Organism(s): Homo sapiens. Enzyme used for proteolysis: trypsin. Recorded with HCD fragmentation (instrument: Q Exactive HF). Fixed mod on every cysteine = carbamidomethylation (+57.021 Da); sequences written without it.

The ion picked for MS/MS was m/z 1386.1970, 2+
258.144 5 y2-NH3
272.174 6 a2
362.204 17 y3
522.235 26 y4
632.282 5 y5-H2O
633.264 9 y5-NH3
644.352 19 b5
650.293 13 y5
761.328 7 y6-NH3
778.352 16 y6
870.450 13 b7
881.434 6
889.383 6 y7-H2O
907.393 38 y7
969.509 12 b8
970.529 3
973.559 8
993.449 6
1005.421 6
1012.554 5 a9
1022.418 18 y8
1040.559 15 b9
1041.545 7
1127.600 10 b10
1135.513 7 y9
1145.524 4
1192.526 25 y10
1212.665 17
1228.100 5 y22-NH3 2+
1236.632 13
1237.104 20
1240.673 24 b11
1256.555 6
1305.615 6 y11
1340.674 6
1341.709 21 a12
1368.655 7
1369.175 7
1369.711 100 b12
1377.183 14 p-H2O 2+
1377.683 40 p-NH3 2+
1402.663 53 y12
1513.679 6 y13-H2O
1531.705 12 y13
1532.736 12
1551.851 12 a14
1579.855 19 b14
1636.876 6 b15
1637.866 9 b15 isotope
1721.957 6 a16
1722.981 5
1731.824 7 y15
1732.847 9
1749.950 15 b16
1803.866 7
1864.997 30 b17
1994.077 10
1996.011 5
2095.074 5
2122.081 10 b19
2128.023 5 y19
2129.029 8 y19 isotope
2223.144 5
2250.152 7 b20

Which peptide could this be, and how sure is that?
WLSTRPEVASIEPLGLDEQQCSQK (confidence 0.90)